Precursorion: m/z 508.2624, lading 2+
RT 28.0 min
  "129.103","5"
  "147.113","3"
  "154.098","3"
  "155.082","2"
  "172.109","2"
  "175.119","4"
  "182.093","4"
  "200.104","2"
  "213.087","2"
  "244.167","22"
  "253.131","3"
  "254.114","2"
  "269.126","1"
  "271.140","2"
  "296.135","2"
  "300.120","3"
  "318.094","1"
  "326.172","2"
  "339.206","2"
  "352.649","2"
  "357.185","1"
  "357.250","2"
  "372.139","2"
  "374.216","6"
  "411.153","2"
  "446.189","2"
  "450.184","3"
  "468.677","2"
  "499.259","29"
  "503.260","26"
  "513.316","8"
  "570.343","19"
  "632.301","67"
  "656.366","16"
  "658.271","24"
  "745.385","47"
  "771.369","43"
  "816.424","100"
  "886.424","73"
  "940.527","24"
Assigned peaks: 175.119 = y1+ | 374.216 = y3+ | 503.260 = y4+ | 632.301 = y5+ | 745.385 = y6+ | 816.424 = y7+ | 200.104 = b2+ | 271.140 = b3+ | 357.185 = y3-NH3+ | 182.093 = b2-H2O+ | 253.131 = b3-H2O+ | 254.114 = b3-NH3+ | 172.109 = a2+ | 499.259 = precursor-H2O++
Top candidate: QAALEEAQR (99%)
Modified residues: none | Chemical formula: C41H70N14O16 | Precursor mass error: +0.8 ppm | Matched intensity: 52% | Bonds covered: 6 of 8 | Neutral mass: 1014.510 Da | Order not fixed by the main ion series: Q1-A2, A7-Q8

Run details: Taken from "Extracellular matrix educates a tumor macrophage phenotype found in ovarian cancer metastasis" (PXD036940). Taxonomy: Homo sapiens. Decellularized tissue sections; ECM enriched, solubilized in 8 M urea, reduced, alkylated, Lys-C and trypsin digested; label-free nanoUPLC-MS/MS (Orbitrap), Mascot search. Experimental condition: clinical group: ovarian cancer metastasis; extract: ECM enrichment, urea solubilization, trypsin digest. For digestion, trypsin was used. Note that the instrument was Q Exactive.